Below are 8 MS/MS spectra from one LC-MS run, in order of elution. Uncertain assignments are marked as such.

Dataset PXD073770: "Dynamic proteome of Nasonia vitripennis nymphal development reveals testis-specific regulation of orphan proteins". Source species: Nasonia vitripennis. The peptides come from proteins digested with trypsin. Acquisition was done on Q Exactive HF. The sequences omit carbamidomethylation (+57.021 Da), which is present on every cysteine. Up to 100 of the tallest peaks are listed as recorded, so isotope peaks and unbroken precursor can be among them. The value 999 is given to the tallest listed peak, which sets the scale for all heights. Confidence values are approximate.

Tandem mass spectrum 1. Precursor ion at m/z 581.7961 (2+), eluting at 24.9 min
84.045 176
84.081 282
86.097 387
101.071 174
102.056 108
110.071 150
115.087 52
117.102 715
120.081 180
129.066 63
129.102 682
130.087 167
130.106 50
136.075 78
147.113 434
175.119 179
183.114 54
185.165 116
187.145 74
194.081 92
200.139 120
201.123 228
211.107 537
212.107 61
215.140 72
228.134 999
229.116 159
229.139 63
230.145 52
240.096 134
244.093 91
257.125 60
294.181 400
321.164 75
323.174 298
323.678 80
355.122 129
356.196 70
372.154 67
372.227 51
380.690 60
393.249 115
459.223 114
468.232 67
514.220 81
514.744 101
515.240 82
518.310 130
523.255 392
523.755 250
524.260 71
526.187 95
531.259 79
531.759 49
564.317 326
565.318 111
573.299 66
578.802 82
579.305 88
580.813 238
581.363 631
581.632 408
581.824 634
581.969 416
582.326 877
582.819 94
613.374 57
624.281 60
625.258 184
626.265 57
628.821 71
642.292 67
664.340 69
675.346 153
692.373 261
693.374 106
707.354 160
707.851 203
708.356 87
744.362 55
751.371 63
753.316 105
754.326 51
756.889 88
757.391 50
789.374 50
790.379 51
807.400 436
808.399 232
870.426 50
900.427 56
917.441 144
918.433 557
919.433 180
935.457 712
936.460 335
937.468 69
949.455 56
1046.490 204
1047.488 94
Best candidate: VQQDQGNVFK (prob. 0.99)
Theoretical neutral mass: 1161.5778 Da; Precursor mass error: -0.2 ppm; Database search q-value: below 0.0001
Peak assignments: 228.134 b2, 935.457 y8, 129.102 y1-H2O, 918.433 y8-NH3, 211.107 b2-NH3, 807.400 y7, 147.113 y1, 294.181 y2, 523.255 y9-H2O++, 936.460 y8 M+1, 564.317 y5, 84.081 Imm-K-NH3, 692.373 y6, 523.755 y9-H2O++ M+1, 808.399 y7 M+1, 1046.490 y9-NH3, 120.081 Imm-F, 919.433 y8-NH3 M+1, 84.045 Imm-Q-NH3, 101.071 Imm-Q, 130.087 y1-NH3, 675.346 y6-NH3, 917.441 y8-H2O, 200.139 a2, 393.249 y3, 459.223 y8-H2O++, 565.318 y5 M+1, 693.374 y6 M+1, 753.316 b7-NH3, 1047.488 y9-NH3 M+1, 244.093 int QD, 524.260 y9-H2O++ M+2, 356.196 b3, 937.468 y8 M+2, 372.154 int QQD, 468.232 y8++, 229.139 b2 M+1, 257.125 int QQ, 790.379 y7-NH3, 754.326 b7-NH3 M+1, 130.106 y1-H2O M+1

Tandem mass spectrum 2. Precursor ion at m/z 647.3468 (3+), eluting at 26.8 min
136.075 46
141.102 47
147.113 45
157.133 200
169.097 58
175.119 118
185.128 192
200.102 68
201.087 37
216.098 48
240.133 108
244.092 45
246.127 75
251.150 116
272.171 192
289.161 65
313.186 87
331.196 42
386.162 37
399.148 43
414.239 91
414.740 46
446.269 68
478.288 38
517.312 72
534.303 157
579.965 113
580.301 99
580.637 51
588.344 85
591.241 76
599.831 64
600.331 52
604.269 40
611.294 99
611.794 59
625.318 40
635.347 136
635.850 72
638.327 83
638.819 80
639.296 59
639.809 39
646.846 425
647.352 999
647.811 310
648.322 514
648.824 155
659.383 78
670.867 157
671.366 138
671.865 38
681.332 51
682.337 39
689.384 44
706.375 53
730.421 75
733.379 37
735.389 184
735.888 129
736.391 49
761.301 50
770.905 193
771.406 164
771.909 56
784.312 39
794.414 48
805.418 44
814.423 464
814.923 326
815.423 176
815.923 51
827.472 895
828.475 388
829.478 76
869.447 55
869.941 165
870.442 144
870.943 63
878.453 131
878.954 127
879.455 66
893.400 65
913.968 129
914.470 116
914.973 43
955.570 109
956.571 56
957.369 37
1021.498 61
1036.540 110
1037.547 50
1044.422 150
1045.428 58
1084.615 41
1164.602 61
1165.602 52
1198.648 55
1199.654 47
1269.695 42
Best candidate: LAQSAEAANEKPAAAAAVTR (prob. 0.99)
Theoretical neutral mass: 1939.0123 Da; Precursor mass error: +3.2 ppm; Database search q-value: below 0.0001
Peak assignments: 827.472 y9, 814.423 y17++, 828.475 y9 M+1, 814.923 y17++ M+1, 157.133 a2, 770.905 y16++, 185.128 b2, 735.389 y15++, 815.423 y17++ M+2, 869.941 y18-NH3++, 771.406 y16++ M+1, 670.867 y14++, 870.442 y18-NH3++ M+1, 671.366 y14++ M+1, 635.347 y13++, 878.453 y18++, 735.888 y15++ M+1, 913.968 y19++, 878.954 y18++ M+1, 175.119 y1, 914.470 y19++ M+1, 955.570 y10, 240.133 int PAA, 414.239 y9++, 313.186 b3, 588.344 y6, 659.383 y7, 829.478 y9 M+2, 730.421 y8, 635.850 y13++ M+1, 517.312 y5, 200.102 int AQ, 446.269 y4, 879.455 y18++ M+2, 599.831 y12++, 870.943 y18-NH3++ M+2, 169.097 int PA, 771.909 y16++ M+2, 956.571 y10 M+1, 1198.648 y12, 869.447 y18-H2O++, 600.331 y12++ M+1, 815.923 y17++ M+3, 736.391 y15++ M+2, 216.098 int QS, 141.102 int PA-CO, 1199.654 y12 M+1, 414.740 y9++ M+1, 244.092 int NE, 805.418 y17-H2O++, 914.973 y19++ M+2, 1269.695 y13, 1084.615 y11, 478.288 y10++, 671.865 y14++ M+2, 201.087 int AE
Probable co-eluting peptide: KQELLQSYQR [z=2] - 681.332 y5, 794.414 y6, 1036.540 y8, 1164.602 y9

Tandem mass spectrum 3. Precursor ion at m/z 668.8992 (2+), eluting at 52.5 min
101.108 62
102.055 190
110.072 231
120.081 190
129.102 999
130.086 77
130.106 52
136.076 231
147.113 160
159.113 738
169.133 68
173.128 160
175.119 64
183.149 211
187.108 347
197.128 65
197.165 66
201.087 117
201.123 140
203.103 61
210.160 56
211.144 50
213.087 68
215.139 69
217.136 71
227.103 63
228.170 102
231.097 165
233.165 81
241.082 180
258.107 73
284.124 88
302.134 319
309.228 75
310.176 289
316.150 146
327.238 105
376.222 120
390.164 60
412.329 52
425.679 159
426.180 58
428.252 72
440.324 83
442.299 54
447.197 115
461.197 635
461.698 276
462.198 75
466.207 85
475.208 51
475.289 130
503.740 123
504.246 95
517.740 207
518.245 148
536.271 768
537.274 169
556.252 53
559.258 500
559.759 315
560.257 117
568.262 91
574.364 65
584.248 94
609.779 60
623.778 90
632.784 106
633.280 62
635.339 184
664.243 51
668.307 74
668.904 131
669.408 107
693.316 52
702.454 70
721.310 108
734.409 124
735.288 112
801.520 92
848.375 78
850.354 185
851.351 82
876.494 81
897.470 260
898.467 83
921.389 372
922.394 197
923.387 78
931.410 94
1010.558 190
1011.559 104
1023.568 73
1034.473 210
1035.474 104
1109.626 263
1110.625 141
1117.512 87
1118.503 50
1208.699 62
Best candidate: KVVLYVVPEYK (prob. 0.99)
Theoretical neutral mass: 1335.7802 Da; Precursor mass error: +2.7 ppm; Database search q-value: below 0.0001
Peak assignments: 129.102 y1-H2O, 536.271 y4, 310.176 y2, 1109.626 y9, 897.470 y7, 136.076 Imm-Y, 102.055 Imm-E, 1010.558 y8, 635.339 y5, 537.274 y4 M+1, 147.113 y1, 1110.625 y9 M+1, 475.289 int VVLY, 734.409 y6, 376.222 int VLY, 327.238 b3, 1011.559 y8 M+1, 228.170 b2, 801.520 b7, 440.324 b4, 898.467 y7 M+1, 130.086 y1-NH3, 309.228 b3-H2O, 702.454 b6, 101.108 a1, 1208.699 y10, 390.164 int PEY, 210.160 b2-H2O, 130.106 y1-H2O M+1, 412.329 a4, 211.144 b2-NH3

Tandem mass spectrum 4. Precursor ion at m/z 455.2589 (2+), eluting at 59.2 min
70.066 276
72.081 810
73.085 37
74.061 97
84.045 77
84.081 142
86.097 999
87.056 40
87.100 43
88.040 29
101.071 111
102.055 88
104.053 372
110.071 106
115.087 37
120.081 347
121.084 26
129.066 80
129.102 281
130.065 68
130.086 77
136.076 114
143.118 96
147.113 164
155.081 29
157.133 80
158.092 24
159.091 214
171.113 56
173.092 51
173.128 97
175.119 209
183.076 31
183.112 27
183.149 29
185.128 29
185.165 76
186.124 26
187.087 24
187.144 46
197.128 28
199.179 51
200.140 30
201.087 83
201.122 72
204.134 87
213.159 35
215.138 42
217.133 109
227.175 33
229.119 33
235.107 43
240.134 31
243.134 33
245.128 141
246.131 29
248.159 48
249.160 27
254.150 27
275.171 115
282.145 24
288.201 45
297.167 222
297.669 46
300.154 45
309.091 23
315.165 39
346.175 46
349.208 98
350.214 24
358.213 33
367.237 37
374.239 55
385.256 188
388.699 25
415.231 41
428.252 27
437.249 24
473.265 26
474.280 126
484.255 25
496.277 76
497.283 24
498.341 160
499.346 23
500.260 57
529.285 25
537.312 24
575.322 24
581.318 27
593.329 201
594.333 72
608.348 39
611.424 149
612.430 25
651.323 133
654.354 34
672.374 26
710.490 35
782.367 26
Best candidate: TSIGSFLGK (prob. 0.45); or anything else (prob. 0.55)
Peak assignments: 86.097 Imm-L/I, 120.081 Imm-F, 129.102 y1-H2O, 147.113 y1, 84.081 Imm-K-NH3, 74.061 a1, 204.134 y2, 130.086 y1-NH3, 87.100 Imm-L/I M+1, 608.348 y6, 121.084 Imm-F M+1, 186.124 y2-H2O
Probable co-eluting peptide: EKPFLGVPFTTK [z=3] - 248.159 y2, 349.208 y3, 496.277 y4, 593.329 y5, 672.374 b6

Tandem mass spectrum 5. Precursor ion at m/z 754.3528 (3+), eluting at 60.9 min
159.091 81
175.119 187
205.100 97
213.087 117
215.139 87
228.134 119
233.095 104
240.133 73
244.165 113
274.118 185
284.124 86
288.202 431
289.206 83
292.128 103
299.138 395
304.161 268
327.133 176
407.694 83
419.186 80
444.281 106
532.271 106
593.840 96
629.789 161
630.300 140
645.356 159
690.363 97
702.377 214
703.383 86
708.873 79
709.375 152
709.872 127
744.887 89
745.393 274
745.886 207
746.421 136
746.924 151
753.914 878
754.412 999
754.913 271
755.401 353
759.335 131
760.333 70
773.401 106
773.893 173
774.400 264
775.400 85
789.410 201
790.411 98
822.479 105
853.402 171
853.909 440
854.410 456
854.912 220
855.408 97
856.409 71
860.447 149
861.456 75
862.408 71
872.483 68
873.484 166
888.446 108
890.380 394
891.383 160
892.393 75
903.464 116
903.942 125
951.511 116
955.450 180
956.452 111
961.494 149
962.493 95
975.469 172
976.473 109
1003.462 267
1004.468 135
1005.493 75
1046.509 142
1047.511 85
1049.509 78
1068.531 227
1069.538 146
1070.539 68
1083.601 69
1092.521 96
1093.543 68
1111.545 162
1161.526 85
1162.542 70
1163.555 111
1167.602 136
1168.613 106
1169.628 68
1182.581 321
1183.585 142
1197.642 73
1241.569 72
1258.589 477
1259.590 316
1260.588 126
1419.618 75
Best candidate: GSSVHYQMIPDASNELIDER (prob. 0.99)
Theoretical neutral mass: 2260.0430 Da; Precursor mass error: -2.8 ppm; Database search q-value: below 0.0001
Peak assignments: 1258.589 y11, 890.380 b8, 1259.590 y11 M+1, 304.161 y2, 1003.462 b9, 774.400 y6, 175.119 y1, 975.469 y8, 629.789 y11++, 891.383 b8 M+1, 645.356 y5, 1046.509 y9, 1004.468 b9 M+1, 759.335 b7, 1260.588 y11 M+2, 976.473 y8 M+1, 888.446 y7, 532.271 y4, 284.124 int PDA, 775.400 y6 M+1, 1047.511 y9 M+1, 1161.526 y10, 419.186 y3, 892.393 b8 M+2, 1241.569 y11-NH3, 760.333 b7 M+1

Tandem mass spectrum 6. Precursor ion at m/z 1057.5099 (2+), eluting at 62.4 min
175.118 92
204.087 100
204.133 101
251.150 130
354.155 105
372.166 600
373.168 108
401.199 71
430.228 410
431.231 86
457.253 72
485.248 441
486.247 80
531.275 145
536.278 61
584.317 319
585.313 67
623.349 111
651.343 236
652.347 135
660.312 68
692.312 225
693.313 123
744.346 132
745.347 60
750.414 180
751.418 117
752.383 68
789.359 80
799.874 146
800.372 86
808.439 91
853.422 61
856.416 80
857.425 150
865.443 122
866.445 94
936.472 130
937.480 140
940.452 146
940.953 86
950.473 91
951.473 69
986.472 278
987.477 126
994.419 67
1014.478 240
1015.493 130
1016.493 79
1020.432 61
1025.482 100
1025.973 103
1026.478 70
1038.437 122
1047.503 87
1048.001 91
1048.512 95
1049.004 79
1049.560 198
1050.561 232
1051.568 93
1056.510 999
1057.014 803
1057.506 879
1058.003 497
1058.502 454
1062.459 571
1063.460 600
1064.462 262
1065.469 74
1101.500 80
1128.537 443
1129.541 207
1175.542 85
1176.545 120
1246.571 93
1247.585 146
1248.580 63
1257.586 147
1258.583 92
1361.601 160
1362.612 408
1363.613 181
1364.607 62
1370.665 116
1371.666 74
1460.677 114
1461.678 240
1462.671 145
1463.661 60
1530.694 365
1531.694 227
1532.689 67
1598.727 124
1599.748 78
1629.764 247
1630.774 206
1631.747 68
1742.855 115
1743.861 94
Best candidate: AYHLVCLEPELEETPEGK (prob. 0.99)
Theoretical neutral mass: 2113.0038 Da; Precursor mass error: +0.7 ppm; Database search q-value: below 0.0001
Peak assignments: 1057.506 prec++, 372.166 b3, 1058.003 prec++ M+1, 1058.502 prec++ M+2, 1128.537 y10, 485.248 b4, 430.228 y4, 1530.694 y13, 584.317 b5, 986.472 b8, 1629.764 y14, 1531.694 y13 M+1, 1129.541 y10 M+1, 1630.774 y14 M+1, 857.425 b7, 1257.586 y11, 940.452 y16++, 531.275 y5, 744.346 b6, 251.150 int HL, 987.477 b8 M+1, 1370.665 y12, 1742.855 y15, 373.168 b3 M+1, 354.155 b3-H2O, 204.133 y2, 1743.861 y15 M+1, 1258.583 y11 M+1, 431.231 y4 M+1, 940.953 y16++ M+1, 486.247 b4 M+1, 789.359 y7, 1371.666 y12 M+1, 457.253 a4, 660.312 y6, 1532.689 y13 M+2, 745.347 b6 M+1
Probable co-eluting peptide: TLADLHVDALPASDGMNGASR [z=2] - 175.118 y1, 401.199 b4, 651.343 b6, 692.312 y7, 750.414 b7, 865.443 b8, 936.472 b9, 1049.560 b10, 1062.459 y11, 1175.542 y12, 1246.571 y13, 1361.601 y14, 1460.677 y15

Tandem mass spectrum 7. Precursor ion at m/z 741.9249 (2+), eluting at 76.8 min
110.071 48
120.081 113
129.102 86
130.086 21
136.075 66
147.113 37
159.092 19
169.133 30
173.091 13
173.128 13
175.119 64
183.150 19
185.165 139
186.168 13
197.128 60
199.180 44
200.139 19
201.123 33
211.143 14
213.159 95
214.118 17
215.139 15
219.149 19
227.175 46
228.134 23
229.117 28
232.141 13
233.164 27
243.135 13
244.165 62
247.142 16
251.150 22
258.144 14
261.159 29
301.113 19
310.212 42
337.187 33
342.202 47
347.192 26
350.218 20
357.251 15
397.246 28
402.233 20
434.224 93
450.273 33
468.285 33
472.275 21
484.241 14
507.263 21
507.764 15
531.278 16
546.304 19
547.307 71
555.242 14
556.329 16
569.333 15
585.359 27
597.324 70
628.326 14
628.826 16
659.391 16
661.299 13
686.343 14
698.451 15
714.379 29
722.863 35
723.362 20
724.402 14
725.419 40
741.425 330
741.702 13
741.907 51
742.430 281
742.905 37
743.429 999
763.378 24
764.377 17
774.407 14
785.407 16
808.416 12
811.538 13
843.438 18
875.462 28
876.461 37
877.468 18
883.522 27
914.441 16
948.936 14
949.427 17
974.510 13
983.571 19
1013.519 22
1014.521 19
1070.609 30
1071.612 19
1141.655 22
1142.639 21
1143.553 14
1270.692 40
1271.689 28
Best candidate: IVEASGDLIIDIPK (prob. 0.99)
Theoretical neutral mass: 1481.8341 Da; Precursor mass error: +0.8 ppm; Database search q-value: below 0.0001
Peak assignments: 185.165 a2, 213.159 b2, 129.102 y1-H2O, 244.165 y2, 342.202 b3, 1270.692 y12, 147.113 y1, 1070.609 y10, 1271.689 y12 M+1, 585.359 y5, 1141.655 y11, 472.275 y4, 130.086 y1-NH3, 1071.612 y10 M+1, 983.571 y9, 785.407 b8, 698.451 y6, 357.251 y3, 186.168 a2 M+1, 811.538 y7

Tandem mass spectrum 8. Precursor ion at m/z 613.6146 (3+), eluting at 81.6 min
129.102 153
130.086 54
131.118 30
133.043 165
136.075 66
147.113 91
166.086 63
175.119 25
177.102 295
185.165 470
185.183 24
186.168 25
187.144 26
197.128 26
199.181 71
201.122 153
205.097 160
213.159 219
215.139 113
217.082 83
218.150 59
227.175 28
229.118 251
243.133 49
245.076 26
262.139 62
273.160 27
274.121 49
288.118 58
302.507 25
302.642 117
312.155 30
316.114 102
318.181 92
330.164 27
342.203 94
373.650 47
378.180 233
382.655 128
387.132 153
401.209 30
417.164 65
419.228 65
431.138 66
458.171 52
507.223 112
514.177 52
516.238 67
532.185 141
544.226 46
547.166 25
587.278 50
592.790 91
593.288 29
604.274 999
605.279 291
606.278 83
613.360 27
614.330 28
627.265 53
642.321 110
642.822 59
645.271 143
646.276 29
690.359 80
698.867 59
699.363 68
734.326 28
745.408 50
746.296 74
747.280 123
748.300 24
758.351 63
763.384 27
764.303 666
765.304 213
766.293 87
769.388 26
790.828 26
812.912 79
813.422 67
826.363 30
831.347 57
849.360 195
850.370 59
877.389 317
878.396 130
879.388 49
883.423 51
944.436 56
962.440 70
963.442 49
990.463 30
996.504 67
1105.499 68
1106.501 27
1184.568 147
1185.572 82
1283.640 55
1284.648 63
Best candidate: GFITDAEDIICPECAK (prob. 0.99)
Theoretical neutral mass: 1837.8226 Da; Precursor mass error: -0.4 ppm; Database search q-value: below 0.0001
Peak assignments: 604.274 y5, 764.303 y6, 877.389 y7, 177.102 a2, 605.279 y5 M+1, 229.118 int DI, 378.180 y3, 765.304 y6 M+1, 849.360 b8, 133.043 Imm-C(cam), 205.097 b2, 387.132 int CPE, 201.122 y2-NH3, 129.102 y1-H2O, 878.396 y7 M+1, 382.655 y6++, 747.280 y6-NH3, 302.642 y5++, 215.139 int IT, 507.223 y4, 316.114 int DAE, 342.203 int DII, 318.181 b3, 147.113 y1, 606.278 y5 M+2, 217.082 int TD, 746.296 y6-H2O, 199.181 int II-CO, 962.440 b9, 1105.499 y9, 516.238 b5-H2O, 431.138 int DAED, 419.228 b4, 417.164 int TDAE, 850.370 b8 M+1, 218.150 y2, 288.118 int TDA, 831.347 b8-H2O, 944.436 b9-H2O, 130.086 y1-NH3, 458.171 int PECA, 587.278 b6-H2O, 274.121 int IC, 963.442 b9 M+1, 373.650 y6-H2O++, 312.155 int ITD-H2O, 990.463 y8, 227.175 int II, 734.326 b7, 330.164 int ITD, 1106.501 y9 M+1, 187.144 int IT-CO, 197.128 int IT-H2O, 245.076 int ED, 547.166 int CPEC